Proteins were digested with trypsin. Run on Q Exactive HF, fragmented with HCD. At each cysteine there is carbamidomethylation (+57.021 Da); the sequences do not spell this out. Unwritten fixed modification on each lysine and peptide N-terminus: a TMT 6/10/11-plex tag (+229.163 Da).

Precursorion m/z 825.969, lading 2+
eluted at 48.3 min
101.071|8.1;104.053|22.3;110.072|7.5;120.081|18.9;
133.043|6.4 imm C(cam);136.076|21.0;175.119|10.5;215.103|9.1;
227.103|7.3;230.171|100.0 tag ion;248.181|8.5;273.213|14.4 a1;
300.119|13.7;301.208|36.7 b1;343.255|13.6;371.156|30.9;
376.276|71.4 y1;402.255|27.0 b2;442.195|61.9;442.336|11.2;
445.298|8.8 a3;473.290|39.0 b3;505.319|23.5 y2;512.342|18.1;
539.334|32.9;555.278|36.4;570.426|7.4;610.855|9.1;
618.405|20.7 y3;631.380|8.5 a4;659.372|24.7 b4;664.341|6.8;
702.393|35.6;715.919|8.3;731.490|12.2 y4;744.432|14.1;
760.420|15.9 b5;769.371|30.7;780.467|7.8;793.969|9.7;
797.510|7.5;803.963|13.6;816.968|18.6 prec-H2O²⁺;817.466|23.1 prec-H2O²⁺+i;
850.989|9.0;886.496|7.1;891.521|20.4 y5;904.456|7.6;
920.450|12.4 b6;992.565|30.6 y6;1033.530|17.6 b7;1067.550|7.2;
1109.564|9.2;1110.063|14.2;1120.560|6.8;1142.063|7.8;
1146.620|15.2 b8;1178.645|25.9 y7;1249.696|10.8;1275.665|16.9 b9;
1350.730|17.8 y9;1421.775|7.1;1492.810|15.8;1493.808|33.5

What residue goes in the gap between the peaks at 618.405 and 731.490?
The gap equals 113.085 and corresponds to leucine or isoleucine (L/I), which has a residue mass of 113.084.

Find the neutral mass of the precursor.
First m/z − 1.00728, then × 2: 1649.923 Da.

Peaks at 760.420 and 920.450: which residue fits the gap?
Here the gap is 160.030, a match for cysteine (C) with carbamidomethylation with its residue mass of 160.031.

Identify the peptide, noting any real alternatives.
ATAWTCLLEK
Match confidence: very strong, 99%
Other possibilities: -

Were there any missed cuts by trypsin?
No site was missed.

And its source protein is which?
Ran-binding protein 3 (Ranbp3, A0A8I5ZVI9), residues 406 to 415 (shared; other genes: 1).

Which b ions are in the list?
b1, b2, b3, b4, b5, b6, b7, b8 and b9.